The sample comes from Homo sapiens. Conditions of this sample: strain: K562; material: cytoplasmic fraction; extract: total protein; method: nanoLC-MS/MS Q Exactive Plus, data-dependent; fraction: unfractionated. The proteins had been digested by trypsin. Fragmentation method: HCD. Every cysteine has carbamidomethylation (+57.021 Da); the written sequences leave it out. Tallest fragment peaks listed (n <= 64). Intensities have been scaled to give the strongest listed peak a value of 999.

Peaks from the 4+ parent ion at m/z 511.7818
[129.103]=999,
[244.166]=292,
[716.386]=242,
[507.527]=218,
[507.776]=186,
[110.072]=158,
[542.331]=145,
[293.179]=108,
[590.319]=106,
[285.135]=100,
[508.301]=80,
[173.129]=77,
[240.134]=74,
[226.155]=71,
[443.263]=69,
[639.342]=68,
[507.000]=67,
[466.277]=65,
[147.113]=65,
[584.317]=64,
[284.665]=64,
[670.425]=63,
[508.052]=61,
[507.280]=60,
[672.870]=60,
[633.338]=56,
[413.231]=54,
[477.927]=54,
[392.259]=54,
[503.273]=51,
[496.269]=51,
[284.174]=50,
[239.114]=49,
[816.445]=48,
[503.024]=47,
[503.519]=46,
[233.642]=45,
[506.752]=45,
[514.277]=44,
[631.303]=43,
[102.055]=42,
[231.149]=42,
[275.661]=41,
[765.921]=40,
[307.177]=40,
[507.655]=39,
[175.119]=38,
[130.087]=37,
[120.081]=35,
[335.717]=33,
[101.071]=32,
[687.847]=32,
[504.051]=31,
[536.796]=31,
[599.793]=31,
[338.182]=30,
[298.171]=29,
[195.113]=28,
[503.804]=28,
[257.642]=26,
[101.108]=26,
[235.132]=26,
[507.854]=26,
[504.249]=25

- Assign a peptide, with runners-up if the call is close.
  KFHTVSGSKCEIKVAQPK
ID confidence: very high, 99%
Next best: none

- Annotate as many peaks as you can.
  147.11 [y1], 244.17 [y2], 443.26 [y4], 542.33 [y5], 670.43 [y6], 335.72 [y6++], 392.26 [y7++], 536.80 [y9++], 672.87 [y12++], 716.39 [y13++], 477.93 [y13+++], 765.92 [y14++], 816.45 [y15++], 590.32 [y16+++], 639.34 [y17+++], 413.23 [b3], 514.28 [b4], 257.64 [b4++], 307.18 [b5++], 631.30 [b11++], 687.85 [b12++], 633.34 [b17+++], 129.10 [y1-H2O], 130.09 [y1-NH3], 226.16 [y2-H2O], 496.27 [b4-H2O], 298.17 [b5-H2O++], 101.11 [a1], 507.28 [precursor-H2O++++], 507.53 [precursor-NH3++++], 239.11 [int(HT)], 285.14 [int(FH)], 338.18 [int(HTV)], 101.07 [Q immonium], 102.06 [E immonium], 110.07 [H immonium], 120.08 [F immonium], 507.78 [precursor-NH3++++ isotope]